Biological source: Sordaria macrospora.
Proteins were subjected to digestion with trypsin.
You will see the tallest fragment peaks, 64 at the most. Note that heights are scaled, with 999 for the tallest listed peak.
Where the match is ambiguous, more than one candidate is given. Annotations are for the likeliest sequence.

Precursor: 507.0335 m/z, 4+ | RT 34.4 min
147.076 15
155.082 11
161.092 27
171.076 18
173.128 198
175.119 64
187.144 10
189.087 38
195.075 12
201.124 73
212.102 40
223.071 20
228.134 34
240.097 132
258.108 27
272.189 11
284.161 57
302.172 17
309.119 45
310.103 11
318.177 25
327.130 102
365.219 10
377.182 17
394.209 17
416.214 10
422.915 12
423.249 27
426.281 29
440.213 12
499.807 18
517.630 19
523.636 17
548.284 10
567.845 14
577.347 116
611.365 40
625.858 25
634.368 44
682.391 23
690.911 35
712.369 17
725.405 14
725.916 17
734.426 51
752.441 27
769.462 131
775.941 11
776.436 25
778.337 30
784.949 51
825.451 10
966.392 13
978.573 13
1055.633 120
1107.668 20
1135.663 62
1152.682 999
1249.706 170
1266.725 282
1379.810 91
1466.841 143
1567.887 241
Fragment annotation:
155.082  PG internal
161.092  TS-CO internal
171.076  TS-H2O internal
173.128  SL-CO internal
175.119  y(1)
189.087  TS internal
201.124  SL internal
212.102  NP internal
228.134  LN internal
240.097  b(2)-H2O
258.108  b(2)
272.189  y(4)++
284.161  SLT-H2O internal
302.172  SLT internal
327.130  b(3)-H2O
416.214  TSLN internal
422.915  y(11)+++
440.213  b(4)-H2O
499.807  y(8)++
567.845  y(10)-H2O++
725.405  y(13)-NH3++
752.441  y(6)-NH3
769.462  y(6)
775.941  y(14)-NH3++
1055.633  y(9)
1135.663  y(10)-NH3
1152.682  y(10)
1249.706  y(11)-NH3
1266.725  y(11)
1379.810  y(12)
1466.841  y(13)
1567.887  y(14)
Top candidate: EQSLTSLNPGTKPEVLRR
Assignment confidence: very high
Runners-up: none
Modified residues: none | Precursor mass error: +1.7 ppm | Bond coverage: 11 of 17 | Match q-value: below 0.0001 | Protein: Heterokaryon incompatibility domain-containing protein (SMACR_09320, A0A8S8ZLB9) | Species: Sordaria macrospora